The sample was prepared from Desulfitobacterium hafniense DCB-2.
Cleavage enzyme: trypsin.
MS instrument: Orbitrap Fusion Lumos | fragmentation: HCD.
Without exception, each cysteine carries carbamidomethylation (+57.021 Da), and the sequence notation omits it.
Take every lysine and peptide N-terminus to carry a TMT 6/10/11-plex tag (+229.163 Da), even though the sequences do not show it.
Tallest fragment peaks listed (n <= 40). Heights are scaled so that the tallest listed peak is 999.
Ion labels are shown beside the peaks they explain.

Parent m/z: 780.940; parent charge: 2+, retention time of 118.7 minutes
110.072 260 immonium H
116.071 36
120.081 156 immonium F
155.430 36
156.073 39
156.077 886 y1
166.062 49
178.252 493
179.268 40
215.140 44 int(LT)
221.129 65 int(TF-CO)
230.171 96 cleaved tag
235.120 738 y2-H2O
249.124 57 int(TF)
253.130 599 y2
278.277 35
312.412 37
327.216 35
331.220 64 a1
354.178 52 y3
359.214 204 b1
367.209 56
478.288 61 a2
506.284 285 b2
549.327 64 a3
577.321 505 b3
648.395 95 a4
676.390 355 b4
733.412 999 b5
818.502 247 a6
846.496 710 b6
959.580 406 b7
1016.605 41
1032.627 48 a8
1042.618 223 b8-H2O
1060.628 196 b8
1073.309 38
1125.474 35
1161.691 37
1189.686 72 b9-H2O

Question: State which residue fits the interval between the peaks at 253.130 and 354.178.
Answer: For a gap of 101.048, the match is threonine (T), with residue mass 101.048.

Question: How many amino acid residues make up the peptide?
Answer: Residue count: 12.

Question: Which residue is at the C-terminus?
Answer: It is histidine (H).

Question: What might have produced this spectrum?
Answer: EFAVGLLTFTPH (very high)

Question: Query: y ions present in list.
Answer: y1, y2 and y3.